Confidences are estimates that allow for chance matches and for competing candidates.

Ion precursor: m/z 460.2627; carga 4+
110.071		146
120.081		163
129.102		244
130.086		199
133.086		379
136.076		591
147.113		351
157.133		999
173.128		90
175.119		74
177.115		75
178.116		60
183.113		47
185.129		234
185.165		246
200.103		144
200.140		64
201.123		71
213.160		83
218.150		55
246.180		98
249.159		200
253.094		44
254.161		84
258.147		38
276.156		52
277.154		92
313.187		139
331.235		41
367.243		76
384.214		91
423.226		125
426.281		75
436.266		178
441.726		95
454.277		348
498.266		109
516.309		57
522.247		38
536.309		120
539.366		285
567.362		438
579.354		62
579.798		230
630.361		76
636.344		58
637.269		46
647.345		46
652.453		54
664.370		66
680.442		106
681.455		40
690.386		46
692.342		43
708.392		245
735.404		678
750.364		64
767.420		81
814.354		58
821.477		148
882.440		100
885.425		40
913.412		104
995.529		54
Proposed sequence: RPLSLLYLDHNGNVVK
Estimated probability: 0.99
Alternative assignments: none in contention
Modified residues: none; Formula: C83H136N24O23; Theoretical neutral mass: 1837.0210 Da; Precursor error: +0.4 ppm; Bonds covered: 14 of 15; Protein's organism: Homo sapiens; Neutral mass: 1837.022 Da; Order not shown by the fragments: R1-P2
Marked peaks: 110.071 (imm H), 129.102 (y1-H2O), 130.086 (y1-NH3), 136.076 (imm Y), 147.113 (y1), 173.128 (y3^2), 175.119 (b3-H2O^2), 183.113 (internal LS-H2O), 201.123 (internal LS), 246.180 (y2), 249.159 (internal LY-CO), 253.094 (internal DH), 254.161 (b2), 277.154 (internal LY), 313.187 (internal NVV), 367.243 (b3), 384.214 (y7^2), 426.281 (a4), 436.266 (b4-H2O), 441.726 (y8^2), 454.277 (b4), 498.266 (y9^2), 516.309 (y5), 536.309 (b9^2), 539.366 (a5), 567.362 (b5), 579.798 (y10^2), 630.361 (y6), 636.344 (y11^2), 652.453 (a6), 680.442 (b6), 690.386 (b12^2), 767.420 (y7), 882.440 (y8), 995.529 (y9)

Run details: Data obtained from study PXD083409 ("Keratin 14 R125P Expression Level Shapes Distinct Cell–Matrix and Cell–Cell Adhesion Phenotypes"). Species of origin: Homo sapiens. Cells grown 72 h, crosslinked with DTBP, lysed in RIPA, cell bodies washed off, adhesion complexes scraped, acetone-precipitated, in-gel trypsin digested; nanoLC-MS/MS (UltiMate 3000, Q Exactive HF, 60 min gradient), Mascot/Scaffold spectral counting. Sample details: material: integrin adhesion complexes from keratinocytes; time: 72 h culture; extract: DTBP-crosslinked integrin adhesion complex isolation, in-gel trypsin digestion. Peptides were generated by digestion with trypsin. Data acquired on Q Exactive HF.